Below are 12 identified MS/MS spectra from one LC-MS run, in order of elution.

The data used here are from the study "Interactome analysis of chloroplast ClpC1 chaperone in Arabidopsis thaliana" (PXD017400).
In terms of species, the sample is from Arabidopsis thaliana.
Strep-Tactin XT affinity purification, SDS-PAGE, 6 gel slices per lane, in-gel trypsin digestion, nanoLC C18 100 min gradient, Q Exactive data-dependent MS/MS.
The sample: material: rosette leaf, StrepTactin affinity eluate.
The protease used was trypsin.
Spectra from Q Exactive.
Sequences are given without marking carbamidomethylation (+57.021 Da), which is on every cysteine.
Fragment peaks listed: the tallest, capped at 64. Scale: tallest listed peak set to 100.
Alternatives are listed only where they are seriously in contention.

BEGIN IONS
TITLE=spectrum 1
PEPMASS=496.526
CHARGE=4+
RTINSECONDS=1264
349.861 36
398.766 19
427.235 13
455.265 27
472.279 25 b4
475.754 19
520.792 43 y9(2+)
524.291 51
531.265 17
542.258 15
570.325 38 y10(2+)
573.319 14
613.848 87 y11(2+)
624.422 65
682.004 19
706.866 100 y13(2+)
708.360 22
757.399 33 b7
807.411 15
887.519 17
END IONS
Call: KITEVGESVEDHSKLIAK
Certainty: fairly confident, 90%

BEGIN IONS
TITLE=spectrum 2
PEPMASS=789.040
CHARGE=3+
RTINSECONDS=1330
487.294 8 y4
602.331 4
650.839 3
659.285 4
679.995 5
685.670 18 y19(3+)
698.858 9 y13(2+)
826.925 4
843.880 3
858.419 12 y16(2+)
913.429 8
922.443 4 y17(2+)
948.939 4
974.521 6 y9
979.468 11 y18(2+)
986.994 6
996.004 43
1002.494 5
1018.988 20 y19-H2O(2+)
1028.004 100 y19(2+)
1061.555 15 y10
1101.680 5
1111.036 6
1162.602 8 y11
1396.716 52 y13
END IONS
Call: YM[Oxidation]PNQAM[Oxidation]TPHTSGTTIDAQLR
Certainty: confident, 99%

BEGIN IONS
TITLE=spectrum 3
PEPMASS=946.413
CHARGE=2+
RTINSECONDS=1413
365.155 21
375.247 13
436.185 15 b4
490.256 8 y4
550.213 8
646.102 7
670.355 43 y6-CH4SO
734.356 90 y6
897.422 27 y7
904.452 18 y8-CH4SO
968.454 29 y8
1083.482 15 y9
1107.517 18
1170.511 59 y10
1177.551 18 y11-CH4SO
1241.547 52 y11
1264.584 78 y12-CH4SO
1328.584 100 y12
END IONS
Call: SYNAQSASDAYPM[Oxidation]DISR
Certainty: confident, 99%

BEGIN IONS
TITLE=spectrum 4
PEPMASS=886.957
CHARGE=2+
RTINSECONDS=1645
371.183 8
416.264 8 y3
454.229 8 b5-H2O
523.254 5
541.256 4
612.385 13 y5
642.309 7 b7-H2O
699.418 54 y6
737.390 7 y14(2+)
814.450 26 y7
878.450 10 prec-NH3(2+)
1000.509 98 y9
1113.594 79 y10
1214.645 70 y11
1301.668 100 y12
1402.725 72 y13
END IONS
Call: LGEATSTLDADSPVIQR
Certainty: confident, 99%

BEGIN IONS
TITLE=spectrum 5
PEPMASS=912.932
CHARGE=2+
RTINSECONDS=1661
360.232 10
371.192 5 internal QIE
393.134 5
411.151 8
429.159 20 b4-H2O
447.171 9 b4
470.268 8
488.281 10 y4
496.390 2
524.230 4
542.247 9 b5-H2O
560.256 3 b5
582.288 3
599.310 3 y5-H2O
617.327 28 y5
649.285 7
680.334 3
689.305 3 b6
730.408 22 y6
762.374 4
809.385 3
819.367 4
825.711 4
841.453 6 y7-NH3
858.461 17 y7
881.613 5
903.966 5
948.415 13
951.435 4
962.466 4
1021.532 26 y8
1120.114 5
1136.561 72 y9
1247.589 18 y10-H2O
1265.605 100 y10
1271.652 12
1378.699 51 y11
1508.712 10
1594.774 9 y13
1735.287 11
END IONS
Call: ETSELEDYQIEQVNK
Certainty: confident, 99%

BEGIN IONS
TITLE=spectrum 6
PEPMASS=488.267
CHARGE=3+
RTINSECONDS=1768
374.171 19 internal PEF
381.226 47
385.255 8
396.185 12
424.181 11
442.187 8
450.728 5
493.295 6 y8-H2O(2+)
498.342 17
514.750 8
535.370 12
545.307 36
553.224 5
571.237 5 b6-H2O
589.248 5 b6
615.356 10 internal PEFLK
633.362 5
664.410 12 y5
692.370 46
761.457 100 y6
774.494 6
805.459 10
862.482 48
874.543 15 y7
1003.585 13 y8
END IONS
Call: ESGSVEIPEFLKK
Certainty: fairly confident, 90%

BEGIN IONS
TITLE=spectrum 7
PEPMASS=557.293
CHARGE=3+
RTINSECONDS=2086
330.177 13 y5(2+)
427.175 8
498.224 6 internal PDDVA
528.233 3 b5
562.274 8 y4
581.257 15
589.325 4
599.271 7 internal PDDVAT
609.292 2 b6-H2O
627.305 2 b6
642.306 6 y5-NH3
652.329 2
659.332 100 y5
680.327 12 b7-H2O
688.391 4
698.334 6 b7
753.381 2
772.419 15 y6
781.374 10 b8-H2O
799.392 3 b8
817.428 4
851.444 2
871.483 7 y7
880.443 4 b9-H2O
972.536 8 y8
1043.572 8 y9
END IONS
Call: VTPDDVATVIPNCLR
Certainty: confident, 99%

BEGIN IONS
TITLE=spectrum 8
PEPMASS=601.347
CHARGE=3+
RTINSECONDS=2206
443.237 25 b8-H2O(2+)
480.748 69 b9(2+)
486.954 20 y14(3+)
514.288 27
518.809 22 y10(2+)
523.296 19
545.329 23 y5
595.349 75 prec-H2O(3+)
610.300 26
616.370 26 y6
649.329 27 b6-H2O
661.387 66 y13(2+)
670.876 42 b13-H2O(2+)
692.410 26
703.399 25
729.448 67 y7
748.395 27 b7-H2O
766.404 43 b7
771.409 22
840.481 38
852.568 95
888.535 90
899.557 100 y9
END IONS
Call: ETIHSVVHGLLATLSPK
Certainty: fairly confident, 90%

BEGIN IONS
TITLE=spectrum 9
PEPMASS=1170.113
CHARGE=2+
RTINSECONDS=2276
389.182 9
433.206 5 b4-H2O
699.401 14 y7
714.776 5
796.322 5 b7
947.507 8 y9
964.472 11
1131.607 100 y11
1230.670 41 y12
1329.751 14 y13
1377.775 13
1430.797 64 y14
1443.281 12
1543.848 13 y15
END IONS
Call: LSSYGCQITVVPSTFPAAEALK
Certainty: fairly confident, 90%

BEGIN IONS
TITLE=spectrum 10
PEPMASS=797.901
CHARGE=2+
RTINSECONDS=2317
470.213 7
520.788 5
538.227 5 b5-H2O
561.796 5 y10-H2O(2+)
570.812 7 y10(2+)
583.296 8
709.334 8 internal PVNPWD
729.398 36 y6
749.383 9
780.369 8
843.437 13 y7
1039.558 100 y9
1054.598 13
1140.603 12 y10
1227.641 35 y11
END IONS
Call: YGFSTPVNPWDAIK
Certainty: fairly confident, 90%

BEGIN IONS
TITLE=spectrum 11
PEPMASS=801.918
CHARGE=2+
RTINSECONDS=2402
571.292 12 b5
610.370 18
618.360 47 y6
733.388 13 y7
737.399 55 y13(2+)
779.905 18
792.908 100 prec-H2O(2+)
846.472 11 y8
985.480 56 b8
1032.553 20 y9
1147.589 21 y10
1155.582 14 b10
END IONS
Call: EGLRDWLDAVTTAR
Certainty: confident, 99%

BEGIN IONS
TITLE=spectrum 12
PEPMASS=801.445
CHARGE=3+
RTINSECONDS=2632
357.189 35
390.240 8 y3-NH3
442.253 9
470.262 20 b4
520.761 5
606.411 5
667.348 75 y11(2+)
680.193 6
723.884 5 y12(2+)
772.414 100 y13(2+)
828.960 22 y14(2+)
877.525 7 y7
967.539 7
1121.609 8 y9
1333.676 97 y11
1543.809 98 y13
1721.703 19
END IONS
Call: LDQLIYIPLPDEDSRLNIFK
Certainty: fairly confident, 90%